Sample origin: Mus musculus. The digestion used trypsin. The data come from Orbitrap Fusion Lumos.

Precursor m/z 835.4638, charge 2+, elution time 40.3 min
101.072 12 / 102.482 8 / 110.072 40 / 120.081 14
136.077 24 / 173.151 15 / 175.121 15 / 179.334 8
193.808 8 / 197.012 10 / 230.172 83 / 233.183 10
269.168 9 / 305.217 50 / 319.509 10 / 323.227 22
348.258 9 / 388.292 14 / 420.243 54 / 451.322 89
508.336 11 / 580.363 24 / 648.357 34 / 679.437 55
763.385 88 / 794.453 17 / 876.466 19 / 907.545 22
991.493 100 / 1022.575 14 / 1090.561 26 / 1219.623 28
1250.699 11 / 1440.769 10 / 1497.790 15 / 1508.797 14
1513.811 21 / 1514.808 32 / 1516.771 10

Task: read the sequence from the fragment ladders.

In neutral form, the 2+ precursor at m/z 835.4638 has a mass of 1668.913 Da.

Here is the y series, read from the C-terminus and starting from water plus a proton (19.018):
y1 451.322: +432.304 = K(+304.21)
y2 580.363: +129.041 = E
y3 679.437: +99.074 = V
y4 794.453: +115.016 = D
y5 907.545: +113.092 = L/I
y6 1022.575: +115.030 = D
y8 1250.699: +228.124 = maybe D + L/I, or E + V; order not shown
How far from the last y ion to MH+? 419.22 = D with the terminal +304.21

b series read N-terminus first; origin at a proton (1.007):
b1 420.243: +419.236 = D with the terminal +304.21
b3 648.357: +228.114 = maybe D + L/I, or E + V; order not shown
b4 763.385: +115.028 = D
b5 876.466: +113.081 = L/I
b6 991.493: +115.027 = D
b7 1090.561: +99.068 = V
b8 1219.623: +129.062 = E
Last b ion to whole peptide (MH+, less water): 432.29 = K(+304.21)

Partial sequence: (tmtpro)-D<gap 228.114>DLDVEK(tmtpro). I and L are not distinguished.

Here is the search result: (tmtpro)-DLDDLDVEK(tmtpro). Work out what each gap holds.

228.114 = LD (calculated 228.111)
Whole peptide: calculated 1668.907 Da, measured 1668.913.

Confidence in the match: 99%
Interpreted peaks: 305.217 -> intact tag, 420.243 -> b1, 451.322 -> y1, 580.363 -> y2, 648.357 -> b3, 679.437 -> y3, 763.385 -> b4, 794.453 -> y4, 876.466 -> b5, 907.545 -> y5, 991.493 -> b6, 1022.575 -> y6, 1090.561 -> b7, 1219.623 -> b8, 1250.699 -> y8